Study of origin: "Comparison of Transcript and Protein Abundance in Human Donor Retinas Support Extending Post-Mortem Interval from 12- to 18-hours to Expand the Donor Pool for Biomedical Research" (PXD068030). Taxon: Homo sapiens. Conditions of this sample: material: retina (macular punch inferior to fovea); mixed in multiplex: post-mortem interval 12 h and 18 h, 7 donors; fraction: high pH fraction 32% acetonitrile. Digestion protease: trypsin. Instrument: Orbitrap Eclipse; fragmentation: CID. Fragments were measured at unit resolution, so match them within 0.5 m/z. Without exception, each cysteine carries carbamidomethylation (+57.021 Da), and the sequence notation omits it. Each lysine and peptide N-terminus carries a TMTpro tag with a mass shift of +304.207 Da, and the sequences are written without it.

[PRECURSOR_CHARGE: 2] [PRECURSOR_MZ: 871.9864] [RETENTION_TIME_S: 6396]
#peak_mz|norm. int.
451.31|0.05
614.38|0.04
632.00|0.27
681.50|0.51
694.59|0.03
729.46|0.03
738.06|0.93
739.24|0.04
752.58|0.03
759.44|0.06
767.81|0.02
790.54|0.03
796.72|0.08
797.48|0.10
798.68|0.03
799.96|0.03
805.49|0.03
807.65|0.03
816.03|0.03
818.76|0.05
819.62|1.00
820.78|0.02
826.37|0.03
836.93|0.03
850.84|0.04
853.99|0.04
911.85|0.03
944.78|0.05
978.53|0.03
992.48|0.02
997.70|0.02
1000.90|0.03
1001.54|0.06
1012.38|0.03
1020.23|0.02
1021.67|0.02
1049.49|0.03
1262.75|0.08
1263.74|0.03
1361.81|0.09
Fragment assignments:
694.59: y6
992.48: y9
978.53: b6
1049.49: b7
1262.75: b9
1361.81: b10
1021.67: a7
1263.74: b9 13C
Assignment: AFVEQVANVVLYS
Assignment confidence: 90%
Molecular formula: C75[13C]7H128N16[15N]2O23 | Theoretical neutral mass: 1741.9575 Da | Intensity explained: 8% | Cleavages seen: 5 of 12 | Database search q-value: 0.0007 | Protein: S-arrestin (SAG, P10523) | Location: 243-255 | Organism: Homo sapiens | Measured neutral mass: 1741.958 Da | Order not fixed by the main ion series: A1-E4, Q5-V6, N8-V9, L11-S13